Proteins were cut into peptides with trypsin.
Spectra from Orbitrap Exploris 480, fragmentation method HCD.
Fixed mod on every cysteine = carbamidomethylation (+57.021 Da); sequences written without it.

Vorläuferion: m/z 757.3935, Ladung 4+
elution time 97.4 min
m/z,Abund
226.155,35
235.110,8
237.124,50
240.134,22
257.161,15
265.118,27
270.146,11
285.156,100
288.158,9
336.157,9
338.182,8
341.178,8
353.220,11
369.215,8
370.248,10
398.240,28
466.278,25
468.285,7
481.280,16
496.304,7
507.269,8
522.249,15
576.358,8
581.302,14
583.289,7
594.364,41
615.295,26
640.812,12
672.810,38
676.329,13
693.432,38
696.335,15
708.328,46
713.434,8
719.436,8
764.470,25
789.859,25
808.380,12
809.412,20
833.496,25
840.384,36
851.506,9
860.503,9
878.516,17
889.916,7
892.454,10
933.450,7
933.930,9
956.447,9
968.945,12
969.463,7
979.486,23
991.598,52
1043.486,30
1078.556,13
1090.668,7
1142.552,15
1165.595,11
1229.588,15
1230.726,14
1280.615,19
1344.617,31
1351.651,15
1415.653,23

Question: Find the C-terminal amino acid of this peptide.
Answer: R = arginine.

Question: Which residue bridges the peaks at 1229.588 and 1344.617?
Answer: gap=115.029; residue=asparagine (N) with deamidation; residue mass=115.027

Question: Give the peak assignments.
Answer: y2 +YR = 338.182; y3 +K = 466.278; y4 +D = 581.302; y5 +D = 696.335; y6 +L = 809.412; y7 +M[Oxidation] = 956.447; y8 +S = 1043.486; y8++ = 522.249; y9 +V = 1142.552; y10 +S = 1229.588; y10++ = 615.295; y11 +N[Deamidated] = 1344.617; y11++ = 672.810; y12 +A = 1415.653; y12++ = 708.328; y13++ +Y = 789.859; y14++ +T = 840.384; y15++ +V = 889.916; y16++ +S = 933.450; y17++ +A = 968.945; b3 +GNL = 285.156; b4 +I = 398.240; b9 = 878.516; b10 +L = 991.598; b10++ = 496.304; b11 +V = 1090.668; y7-CH4SO = 892.454; y8-CH4SO = 979.486; y9-CH4SO = 1078.556; y11-CH4SO = 1280.615; y11-CH4SO++ = 640.812; y12-CH4SO = 1351.651; y12-CH4SO++ = 676.329; y14-CH4SO++ = 808.380; b9-H2O = 860.503; b13-H2O = 1230.726; a3 = 257.161; a4 = 370.248; internal PK = 226.155; internal YA = 235.110; internal TY-CO = 237.124; internal TY = 265.118; internal SVT-H2O = 270.146; internal SVT = 288.158; internal TYA = 336.157; internal PASL = 369.215; internal PASLV = 468.285; internal PKPAS = 481.280; internal PKPASL = 594.364

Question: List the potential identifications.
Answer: GNLIPKPASLVASVTYAN[Deamidated]SVSM[Oxidation]LDDKYR
Certainty: near certain, 99%